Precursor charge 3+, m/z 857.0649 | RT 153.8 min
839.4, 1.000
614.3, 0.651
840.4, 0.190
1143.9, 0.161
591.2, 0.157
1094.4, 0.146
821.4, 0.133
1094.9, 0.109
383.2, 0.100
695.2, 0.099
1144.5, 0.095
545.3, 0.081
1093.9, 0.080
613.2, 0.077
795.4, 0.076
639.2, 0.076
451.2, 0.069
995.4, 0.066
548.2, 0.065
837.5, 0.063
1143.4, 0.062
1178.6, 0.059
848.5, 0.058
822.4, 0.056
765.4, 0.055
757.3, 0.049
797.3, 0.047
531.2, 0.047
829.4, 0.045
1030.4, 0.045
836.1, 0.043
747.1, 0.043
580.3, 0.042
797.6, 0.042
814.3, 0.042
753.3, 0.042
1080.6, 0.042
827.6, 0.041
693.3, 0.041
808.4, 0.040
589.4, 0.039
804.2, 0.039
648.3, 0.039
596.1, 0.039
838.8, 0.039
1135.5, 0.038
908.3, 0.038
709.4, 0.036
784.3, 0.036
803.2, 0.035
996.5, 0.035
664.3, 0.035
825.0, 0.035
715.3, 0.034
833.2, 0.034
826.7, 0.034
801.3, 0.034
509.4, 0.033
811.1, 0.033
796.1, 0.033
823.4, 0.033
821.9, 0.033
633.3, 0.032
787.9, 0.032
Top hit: (+42.01)-AAVVQQNDLVFEFASNVM(+15.99)EDER (probable, 90%)
Chemical formula: C110H169N29O40S
Theoretical neutral mass: 2568.1802 Da
Bond coverage: 10 of 21
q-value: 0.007
Measured neutral mass: 2568.173 Da
Residues whose order the peaks leave open: A1-V3, D8-V10, E12-A14, N16-V17, E19-R22
Ion assignments: 548.2 y(4); 695.2 y(5); 908.3 y(7); 995.4 y(8); 1094.4 y(18)²⁺; 1143.9 y(19)²⁺; 383.2 b(4); 639.2 b(6); 753.3 b(7); 1080.6 b(10); 614.3 b(11)²⁺; 531.2 y(4)-NH3; 996.5 y(8) 13C

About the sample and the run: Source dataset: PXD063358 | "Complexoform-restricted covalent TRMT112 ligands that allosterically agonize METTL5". Species of origin: Homo sapiens. Experimental condition: strain: Ramos; material: cells; extract: streptavidin enrichment of probe-labelled proteins (protein-directed ABPP); method: TMT multiplex, MS3, Orbitrap; multiplexed conditions: DMSO or competitors FWG-1A, FWG-1B, FWG-2A, FWG-2B (50 µM, 3 h) followed by alkyne probes FWG-3A, FWG-3B, FWG-4A, FWG-4B (10 µM, 1 h); fraction: 04. Enzyme used for proteolysis: trypsin. Fragmentation | CID. Fragment m/z values are accurate only to about 0.5.